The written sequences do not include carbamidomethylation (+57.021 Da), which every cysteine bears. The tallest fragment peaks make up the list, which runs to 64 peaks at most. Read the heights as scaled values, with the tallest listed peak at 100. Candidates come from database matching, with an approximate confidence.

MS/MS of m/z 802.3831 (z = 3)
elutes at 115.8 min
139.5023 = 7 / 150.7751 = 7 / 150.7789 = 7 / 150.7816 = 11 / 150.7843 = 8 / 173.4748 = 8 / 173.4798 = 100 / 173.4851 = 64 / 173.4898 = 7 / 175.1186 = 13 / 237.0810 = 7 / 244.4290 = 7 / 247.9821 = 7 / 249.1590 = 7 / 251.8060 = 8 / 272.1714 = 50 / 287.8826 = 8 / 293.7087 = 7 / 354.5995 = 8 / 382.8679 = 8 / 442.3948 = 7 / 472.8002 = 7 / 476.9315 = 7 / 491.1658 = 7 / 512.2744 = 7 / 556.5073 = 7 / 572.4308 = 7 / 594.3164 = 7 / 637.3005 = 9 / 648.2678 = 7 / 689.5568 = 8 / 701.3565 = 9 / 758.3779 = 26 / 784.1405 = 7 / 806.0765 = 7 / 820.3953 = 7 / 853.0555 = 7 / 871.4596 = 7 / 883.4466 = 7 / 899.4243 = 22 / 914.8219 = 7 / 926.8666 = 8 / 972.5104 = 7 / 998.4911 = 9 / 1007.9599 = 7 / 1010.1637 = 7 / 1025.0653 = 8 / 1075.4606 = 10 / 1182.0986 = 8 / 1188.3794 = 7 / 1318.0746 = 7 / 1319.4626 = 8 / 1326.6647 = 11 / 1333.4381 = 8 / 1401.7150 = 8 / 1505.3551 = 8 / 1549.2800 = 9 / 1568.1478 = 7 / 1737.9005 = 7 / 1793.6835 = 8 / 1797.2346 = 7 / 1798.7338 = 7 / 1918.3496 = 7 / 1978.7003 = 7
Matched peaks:
m/z 175.1186: y1
m/z 272.1714: y2
m/z 701.3565: y7
m/z 758.3779: y8
m/z 871.4596: y9
m/z 972.5104: y10
m/z 1401.7150: y14
m/z 1075.4606: b10
Best hit: VM(ox)DGIEEVDAVVCTLGGSVADPR
Conf.: probable
Molecular formula: C99H165N27O38S2; Monoisotopic mass: 2404.1250 Da; Error: +1.0 ppm; Share of listed intensity explained: 18%; Backbone bonds with an ion: 8 of 22; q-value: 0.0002; Taxon: Chlamydomonas reinhardtii; Precursor neutral mass: 2404.127 Da

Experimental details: The sample originates from Chlamydomonas reinhardtii. The sample: material: soluble secretome of mating gametes; extract: SDS-PAGE gel slice, tryptic digest. The protease used was trypsin. The spectra come from Orbitrap Fusion, and fragmentation was by HCD.